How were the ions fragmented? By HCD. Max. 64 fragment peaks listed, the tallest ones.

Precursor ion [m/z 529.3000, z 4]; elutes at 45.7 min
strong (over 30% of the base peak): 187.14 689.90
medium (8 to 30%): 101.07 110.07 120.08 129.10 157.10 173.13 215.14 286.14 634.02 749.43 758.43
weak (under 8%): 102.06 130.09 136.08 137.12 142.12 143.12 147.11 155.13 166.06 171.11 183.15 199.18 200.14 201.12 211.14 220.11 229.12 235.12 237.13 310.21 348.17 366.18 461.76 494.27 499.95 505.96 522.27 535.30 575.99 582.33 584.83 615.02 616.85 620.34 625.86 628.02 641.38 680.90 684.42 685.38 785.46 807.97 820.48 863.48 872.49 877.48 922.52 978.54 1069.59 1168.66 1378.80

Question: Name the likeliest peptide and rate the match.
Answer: TLGVEVHPLVFHTNRGPIK [fairly confident, 90%]

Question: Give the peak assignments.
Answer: 187.14 = a2, 689.90 = y12++, 110.07 = H immonium, 129.10 = y1-H2O, 157.10 = internal GV, 286.14 = internal GVE, 758.43 = y13++, 215.14 = b2, 120.08 = F immonium, 634.02 = y17+++, 749.43 = y13-H2O++, 785.46 = y7, 872.49 = y15++, 143.12 = internal LG-CO, 147.11 = y1, 237.13 = internal VH, 201.12 = internal VE-CO, 211.14 = internal PL, 922.52 = y8, 130.09 = y1-NH3, 807.97 = y14++, 1069.59 = y9, 1378.80 = y12, 680.90 = y12-H2O++, 366.18 = internal EVH, 235.12 = internal HP, 535.30 = y9++, 183.15 = internal PL-CO, 641.38 = y11++, 102.06 = E immonium, 310.21 = internal PLV, 584.83 = y10++, 505.96 = y13+++, 171.11 = internal LG, 348.17 = internal EVH-H2O, 684.42 = y6, 863.48 = y15-H2O++, 1168.66 = y10, 461.76 = y8++, 229.12 = internal VE, 615.02 = y16+++

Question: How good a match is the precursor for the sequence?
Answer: Computed m/z 529.3022, giving -4.1 ppm error.

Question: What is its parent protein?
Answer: GTP-binding nuclear protein Ran (RAN, P62826), residues 42 to 60.